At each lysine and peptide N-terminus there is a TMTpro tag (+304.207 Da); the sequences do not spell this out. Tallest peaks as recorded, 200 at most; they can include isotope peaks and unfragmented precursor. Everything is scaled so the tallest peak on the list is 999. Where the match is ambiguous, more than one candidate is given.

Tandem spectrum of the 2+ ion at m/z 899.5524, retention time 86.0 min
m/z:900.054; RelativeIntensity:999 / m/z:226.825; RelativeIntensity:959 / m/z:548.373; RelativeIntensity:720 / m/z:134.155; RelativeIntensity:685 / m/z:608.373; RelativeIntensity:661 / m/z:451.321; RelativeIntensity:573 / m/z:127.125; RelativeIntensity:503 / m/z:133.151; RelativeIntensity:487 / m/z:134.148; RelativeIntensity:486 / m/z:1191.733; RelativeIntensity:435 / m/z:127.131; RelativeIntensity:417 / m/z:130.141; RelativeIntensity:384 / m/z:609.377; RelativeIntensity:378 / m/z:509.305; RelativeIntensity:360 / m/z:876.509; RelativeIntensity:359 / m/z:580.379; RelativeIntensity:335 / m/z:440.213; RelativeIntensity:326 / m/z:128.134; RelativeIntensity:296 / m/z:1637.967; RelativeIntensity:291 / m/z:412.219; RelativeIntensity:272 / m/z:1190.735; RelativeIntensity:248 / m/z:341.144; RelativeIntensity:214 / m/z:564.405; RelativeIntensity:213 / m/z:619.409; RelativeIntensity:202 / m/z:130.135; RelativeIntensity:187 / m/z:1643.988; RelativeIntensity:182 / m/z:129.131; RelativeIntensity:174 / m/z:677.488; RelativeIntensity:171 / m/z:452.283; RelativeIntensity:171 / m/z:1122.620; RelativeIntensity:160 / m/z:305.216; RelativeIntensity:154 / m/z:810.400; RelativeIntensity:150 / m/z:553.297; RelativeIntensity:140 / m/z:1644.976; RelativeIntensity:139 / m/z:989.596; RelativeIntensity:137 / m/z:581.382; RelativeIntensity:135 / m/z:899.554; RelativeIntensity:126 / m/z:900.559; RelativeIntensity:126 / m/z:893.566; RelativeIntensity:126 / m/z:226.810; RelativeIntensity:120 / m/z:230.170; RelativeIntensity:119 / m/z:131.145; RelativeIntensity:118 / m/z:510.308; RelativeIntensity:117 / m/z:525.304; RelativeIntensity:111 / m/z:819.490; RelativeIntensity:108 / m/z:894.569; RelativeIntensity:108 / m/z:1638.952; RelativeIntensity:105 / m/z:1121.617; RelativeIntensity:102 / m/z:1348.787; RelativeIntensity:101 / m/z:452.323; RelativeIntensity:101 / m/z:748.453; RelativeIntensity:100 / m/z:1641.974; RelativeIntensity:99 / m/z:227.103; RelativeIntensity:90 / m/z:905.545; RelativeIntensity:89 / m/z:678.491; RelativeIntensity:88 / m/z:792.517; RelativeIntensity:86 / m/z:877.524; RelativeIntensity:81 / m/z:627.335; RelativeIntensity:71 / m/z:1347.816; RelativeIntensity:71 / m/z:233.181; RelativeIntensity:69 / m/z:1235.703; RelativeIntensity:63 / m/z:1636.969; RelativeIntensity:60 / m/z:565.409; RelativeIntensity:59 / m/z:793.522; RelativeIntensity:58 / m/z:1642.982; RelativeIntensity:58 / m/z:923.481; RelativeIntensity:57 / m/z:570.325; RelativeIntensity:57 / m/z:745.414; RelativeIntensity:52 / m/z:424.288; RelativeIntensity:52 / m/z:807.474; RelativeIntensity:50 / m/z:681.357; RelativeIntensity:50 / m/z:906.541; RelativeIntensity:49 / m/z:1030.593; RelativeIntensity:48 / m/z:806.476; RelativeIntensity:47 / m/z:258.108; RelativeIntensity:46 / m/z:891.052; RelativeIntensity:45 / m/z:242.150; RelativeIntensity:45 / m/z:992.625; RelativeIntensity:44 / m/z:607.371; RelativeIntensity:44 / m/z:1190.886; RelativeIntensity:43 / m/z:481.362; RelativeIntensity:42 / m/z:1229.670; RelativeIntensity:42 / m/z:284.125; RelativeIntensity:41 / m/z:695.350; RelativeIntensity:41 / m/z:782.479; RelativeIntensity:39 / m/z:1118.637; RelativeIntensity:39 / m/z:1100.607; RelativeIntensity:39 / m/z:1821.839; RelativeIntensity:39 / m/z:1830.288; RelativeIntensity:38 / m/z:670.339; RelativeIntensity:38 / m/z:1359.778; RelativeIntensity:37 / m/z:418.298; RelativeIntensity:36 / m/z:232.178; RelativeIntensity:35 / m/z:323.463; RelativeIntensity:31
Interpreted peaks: 134.155 (reporter), 608.373 (b3), 451.321 (y1), 127.125 (reporter), 133.151 (reporter), 134.148 (reporter), 127.131 (reporter), 130.141 (reporter), 609.377 (b3 M+1), 509.305 (b2), 580.379 (a3), 128.134 (reporter), 1190.735 (y8), 564.405 (y2), 130.135 (reporter), 129.131 (reporter), 677.488 (y3), 452.283 (b1), 305.216 (cleaved tag), 581.382 (a3 M+1), 899.554 (precursor++), 893.566 (y5), 131.145 (reporter), 510.308 (b2 M+1), 894.569 (y5 M+1), 1121.617 (b8), 452.323 (y1 M+1), 905.545 (b6), 678.491 (y3 M+1), 792.517 (y4), 627.335 (internal-PTVTDI), 565.409 (y2 M+1), 793.522 (y4 M+1), 424.288 (a1), 906.541 (b6 M+1), 806.476 (b5), 992.625 (y6)
Interpretation: FGVPTVTDIIK
Confidence in the match: almost certain, 99%
Formula: C72[13C]14H142N14[15N]4O22 | Monoisotopic mass: 1797.0897 Da | Error: +0.3 ppm | Share of listed intensity explained: 51% | Backbone bonds with an ion: 9 of 10 | Measured neutral mass: 1797.090 Da | Order not fixed by the main ion series: P4-T5

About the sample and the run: The proteins were cleaved with trypsin. The instrument used was Orbitrap Fusion Lumos.